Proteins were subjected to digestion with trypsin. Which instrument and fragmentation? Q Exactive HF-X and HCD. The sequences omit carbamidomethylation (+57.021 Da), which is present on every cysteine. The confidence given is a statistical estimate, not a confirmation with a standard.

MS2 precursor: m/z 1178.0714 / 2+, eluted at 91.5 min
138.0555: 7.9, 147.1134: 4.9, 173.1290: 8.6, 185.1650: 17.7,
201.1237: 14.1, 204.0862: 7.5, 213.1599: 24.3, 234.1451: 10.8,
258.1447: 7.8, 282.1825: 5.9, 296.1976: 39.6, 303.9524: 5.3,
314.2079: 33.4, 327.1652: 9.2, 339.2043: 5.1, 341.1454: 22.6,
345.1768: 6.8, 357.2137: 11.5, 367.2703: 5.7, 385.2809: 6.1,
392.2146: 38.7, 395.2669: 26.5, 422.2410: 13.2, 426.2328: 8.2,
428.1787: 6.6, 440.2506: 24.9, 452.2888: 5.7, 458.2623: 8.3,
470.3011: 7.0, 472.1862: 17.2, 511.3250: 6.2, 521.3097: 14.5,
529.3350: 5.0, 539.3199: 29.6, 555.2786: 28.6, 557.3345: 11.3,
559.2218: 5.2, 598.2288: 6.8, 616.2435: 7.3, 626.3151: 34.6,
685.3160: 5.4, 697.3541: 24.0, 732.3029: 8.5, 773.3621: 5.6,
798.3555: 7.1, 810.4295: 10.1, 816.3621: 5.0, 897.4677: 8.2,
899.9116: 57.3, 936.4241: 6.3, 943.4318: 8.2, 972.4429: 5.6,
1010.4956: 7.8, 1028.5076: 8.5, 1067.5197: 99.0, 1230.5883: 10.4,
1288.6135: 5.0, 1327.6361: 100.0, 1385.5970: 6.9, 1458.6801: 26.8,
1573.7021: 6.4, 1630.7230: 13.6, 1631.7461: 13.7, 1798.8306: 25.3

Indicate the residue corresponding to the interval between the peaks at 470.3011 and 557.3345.
Delta = 87.0334; match: serine (S) (residue mass 87.0320).

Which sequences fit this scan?
IVTVGSPAGDMPYPCLAAYGTSK (firm)

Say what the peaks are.
147.1134	y1
234.1451	y2
392.2146	y4
555.2786	y5
626.3151	y6
697.3541	y7
810.4295	y8
1067.5197	y10
1230.5883	y11
1327.6361	y12
1458.6801	y13
1573.7021	y14
1630.7230	y15
1798.8306	y17
899.9116	y17^2
943.4318	y18^2
213.1599	b2
314.2079	b3
470.3011	b5
557.3345	b6
897.4677	b10
1028.5076	b11
1288.6135	b13
296.1976	b3-H2O
395.2669	b4-H2O
452.2888	b5-H2O
539.3199	b6-H2O
1010.4956	b11-H2O
185.1650	a2
529.3350	a6
173.1290	int(VT-CO)
201.1237	int(VT)
258.1447	int(TVG)
341.1454	int(PAGD)
345.1768	int(TVGS)
357.2137	int(VTVG)
472.1862	int(PAGDM)

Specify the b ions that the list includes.
b2, b3, b5, b6, b10, b11 and b13.

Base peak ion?
Ion y12 is the peak at m/z 1327.6361: the last 12 residues (PYPCLAAYGTSK), charge 1+.

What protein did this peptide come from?
11-beta-hydroxysteroid dehydrogenase type 2 (Hsd11b2, P51661), residues 214 to 236.

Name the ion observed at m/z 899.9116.
The peak at m/z 899.9116 is y17^2: the last 17 residues (PAGDMPYPCLAAYGTSK), charge 2+.